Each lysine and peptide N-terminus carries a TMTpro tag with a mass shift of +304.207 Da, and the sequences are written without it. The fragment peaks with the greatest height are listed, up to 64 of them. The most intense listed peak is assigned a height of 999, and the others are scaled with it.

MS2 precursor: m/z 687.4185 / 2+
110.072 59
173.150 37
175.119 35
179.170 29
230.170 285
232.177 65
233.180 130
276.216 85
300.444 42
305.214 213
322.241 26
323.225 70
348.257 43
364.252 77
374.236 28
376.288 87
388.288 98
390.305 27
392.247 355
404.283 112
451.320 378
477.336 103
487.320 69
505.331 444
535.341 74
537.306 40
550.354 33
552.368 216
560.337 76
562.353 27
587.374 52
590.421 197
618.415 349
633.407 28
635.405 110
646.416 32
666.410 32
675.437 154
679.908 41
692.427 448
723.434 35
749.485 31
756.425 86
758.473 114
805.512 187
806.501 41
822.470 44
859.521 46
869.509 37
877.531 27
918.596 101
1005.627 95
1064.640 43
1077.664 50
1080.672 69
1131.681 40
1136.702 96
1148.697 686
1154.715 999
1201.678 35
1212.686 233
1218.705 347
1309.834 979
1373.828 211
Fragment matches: y1 = 451.32; y2 = 552.37; y4 = 756.43; y5 = 869.51; b1 = 392.25; b2 = 505.33; b3 = 618.42; b4 = 675.44; b5 = 822.47; y2-NH3 = 535.34; y3-CH4SO = 635.41; y4-CH4SO = 692.43; y5-CH4SO = 805.51; y6-CH4SO = 918.60; b2-H2O = 487.32; b5-CH4SO = 758.47; b6-CH4SO = 859.52; a1 = 364.25; a2 = 477.34; a3 = 590.42; precursor = 1373.83; whole tag = 305.21
Candidate peptides:
* SLIGM(+15.99)TK, probability 99%
PTMs: oxidation on M5
Molecular formula: C48[13C]14H110N10[15N]4O17S
Mass error: -1.5 ppm
Explained intensity: 43%
Protein: Sorting nexin-1 (SNX1, Q13596)
Protein positions: 215-221
Organism: Homo sapiens
Observed mass: 1372.822 Da
Order not shown by the fragments: none

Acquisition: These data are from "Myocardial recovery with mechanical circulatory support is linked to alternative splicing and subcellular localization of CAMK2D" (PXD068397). The sample derives from Homo sapiens. Digested with trypsin. Instrument of acquisition: Q Exactive HF-X. Note that fragments of known charge are reported as if singly charged.